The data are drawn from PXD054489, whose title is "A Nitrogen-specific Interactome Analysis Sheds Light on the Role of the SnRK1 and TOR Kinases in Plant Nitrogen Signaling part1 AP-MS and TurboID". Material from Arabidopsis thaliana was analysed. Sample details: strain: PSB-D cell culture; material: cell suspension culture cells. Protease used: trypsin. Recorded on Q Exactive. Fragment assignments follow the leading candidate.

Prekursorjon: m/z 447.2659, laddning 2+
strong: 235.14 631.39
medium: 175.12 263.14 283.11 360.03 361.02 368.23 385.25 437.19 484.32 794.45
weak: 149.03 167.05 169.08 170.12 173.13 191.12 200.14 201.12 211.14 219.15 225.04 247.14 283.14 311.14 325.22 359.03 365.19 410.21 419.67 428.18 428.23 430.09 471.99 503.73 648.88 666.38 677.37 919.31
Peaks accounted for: 175.12 is y1+, 385.25 is y3+, 484.32 is y4+, 631.39 is y5+, 794.45 is y6+, 263.14 is b2+, 410.21 is b3+, 368.23 is y3-NH3+, 235.14 is a2+, 211.14 is internal PL, 219.15 is internal FV-CO, 247.14 is internal FV, 283.14 is internal YF-CO, 311.14 is internal YF
Suggested sequence: VYFVPLR
Confidence in the match: high
Calculated mass: 892.5171 Da
Backbone bonds with an ion: 5 of 6
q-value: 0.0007